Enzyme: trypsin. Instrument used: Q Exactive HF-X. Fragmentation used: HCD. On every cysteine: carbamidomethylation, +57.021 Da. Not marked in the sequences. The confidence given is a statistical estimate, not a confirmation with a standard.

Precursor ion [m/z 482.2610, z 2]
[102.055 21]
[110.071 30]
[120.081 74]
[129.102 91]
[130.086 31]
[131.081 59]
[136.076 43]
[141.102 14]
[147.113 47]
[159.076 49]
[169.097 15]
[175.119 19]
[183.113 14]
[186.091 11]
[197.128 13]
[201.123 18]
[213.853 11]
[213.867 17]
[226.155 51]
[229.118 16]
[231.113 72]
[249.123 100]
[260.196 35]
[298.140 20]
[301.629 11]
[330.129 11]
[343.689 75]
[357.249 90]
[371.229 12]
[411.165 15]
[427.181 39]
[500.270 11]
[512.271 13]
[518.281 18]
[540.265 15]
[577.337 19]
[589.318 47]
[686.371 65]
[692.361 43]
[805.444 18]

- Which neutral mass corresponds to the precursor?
  962.507 Da, where the mass equals 2 times (m/z − 1.00728).

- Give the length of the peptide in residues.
  9 amino acid residues.

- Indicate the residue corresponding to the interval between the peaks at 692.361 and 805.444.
  The gap comes to 113.083. The residue that fits is leucine or isoleucine (L/I), residue mass 113.084.

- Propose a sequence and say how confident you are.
  SALDGYPKL
Probability correct: 99%

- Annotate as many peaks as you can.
  260.196 y2, 357.249 y3, 577.337 y5, 692.361 y6, 805.444 y7, 159.076 b2, 131.081 a2, 136.076 imm. Y

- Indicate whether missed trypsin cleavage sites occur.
  1: after K8.